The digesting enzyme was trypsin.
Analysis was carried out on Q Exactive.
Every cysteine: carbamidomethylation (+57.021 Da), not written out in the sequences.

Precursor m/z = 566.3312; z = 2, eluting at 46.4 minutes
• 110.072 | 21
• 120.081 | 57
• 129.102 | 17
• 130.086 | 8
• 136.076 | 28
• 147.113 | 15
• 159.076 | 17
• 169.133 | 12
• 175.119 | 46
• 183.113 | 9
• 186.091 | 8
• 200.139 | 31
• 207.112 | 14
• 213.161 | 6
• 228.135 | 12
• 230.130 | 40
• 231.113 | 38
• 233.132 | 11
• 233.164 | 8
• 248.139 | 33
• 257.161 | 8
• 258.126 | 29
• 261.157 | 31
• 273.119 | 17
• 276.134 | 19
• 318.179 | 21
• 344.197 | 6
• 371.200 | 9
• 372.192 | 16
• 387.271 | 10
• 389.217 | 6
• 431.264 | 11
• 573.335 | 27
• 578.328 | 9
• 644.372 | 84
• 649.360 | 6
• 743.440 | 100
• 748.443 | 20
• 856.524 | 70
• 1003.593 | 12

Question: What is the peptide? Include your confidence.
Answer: QFIVAGEIVR
Reliability: 0.99

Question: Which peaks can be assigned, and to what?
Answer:
175.119,y1 +R
387.271,y3 +IV
573.335,y5 +GE
644.372,y6 +A
743.440,y7 +V
856.524,y8 +I
1003.593,y9 +F
276.134,b2 +QF
389.217,b3 +I
257.161,y2-NH3
258.126,b2-H2O
372.192,b3-NH3
248.139,a2
213.161,internal IV
228.135,internal VAG
120.081,immonium F
Another precursor seems to contribute: SANLGIFIGNK, 2+, precursor 567.32. Ions: y1 147.113, b2 159.076, y2 261.157, b3 273.119, y3 318.179, y4 431.264, y5 578.328